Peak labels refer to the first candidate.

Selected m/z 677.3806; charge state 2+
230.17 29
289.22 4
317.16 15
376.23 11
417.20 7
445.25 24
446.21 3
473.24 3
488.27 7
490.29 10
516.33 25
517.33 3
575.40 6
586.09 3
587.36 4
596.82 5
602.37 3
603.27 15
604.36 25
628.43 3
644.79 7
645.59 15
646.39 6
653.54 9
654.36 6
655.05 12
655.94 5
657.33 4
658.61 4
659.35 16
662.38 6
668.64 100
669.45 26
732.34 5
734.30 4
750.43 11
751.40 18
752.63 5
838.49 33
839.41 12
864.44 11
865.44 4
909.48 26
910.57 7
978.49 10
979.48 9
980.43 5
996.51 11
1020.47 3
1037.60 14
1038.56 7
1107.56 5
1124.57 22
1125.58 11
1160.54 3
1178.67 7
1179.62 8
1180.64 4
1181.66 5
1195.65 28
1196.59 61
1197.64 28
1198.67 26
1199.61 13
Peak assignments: y1 +K[TMT6plex] 376.23, y2 +N 490.29, y3 +N 604.36, y4 +F 751.40, y5 +S 838.49, y6 +A 909.48, y7 +Q 1037.60, b1 +[TMT6plex]-S 317.16, b2 +Q 445.25, b3 +A 516.33, b4 +S 603.27, b5 +F 750.43, b6 +N 864.44, b7 +N 978.49, y2-NH3 473.24, y3-NH3 587.36, y4-NH3 734.30, y7-NH3 1020.47, b5-H2O 732.34, a1 289.22, a2 417.20, a3 488.27, a4 575.40, p-H2O²⁺ 668.64, b2 isotope 446.21, b3 isotope 517.33, y5 isotope 839.41, b6 isotope 865.44, y6 isotope 910.57, y7 isotope 1038.56
Candidate sequences:
1. [TMT6plex]-SQASFNNK[TMT6plex]: firm, 99%
Elemental formula: C53[13C]8H98N14[15N]2O18
Calculated monoisotopic mass: 1352.7454 Da
Error: +0.9 ppm
Share of listed intensity explained: 51%
Bond coverage: 7 of 7
Measured neutral mass: 1352.747 Da
Order taken from the database: none

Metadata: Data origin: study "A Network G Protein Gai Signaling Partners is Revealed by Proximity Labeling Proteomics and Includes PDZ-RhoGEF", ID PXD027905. Origin (species): Homo sapiens. Enzyme: trypsin. Tandem mass spectra were obtained on Orbitrap Fusion by means of CID fragmentation. Fragment m/z values are accurate only to about 0.5.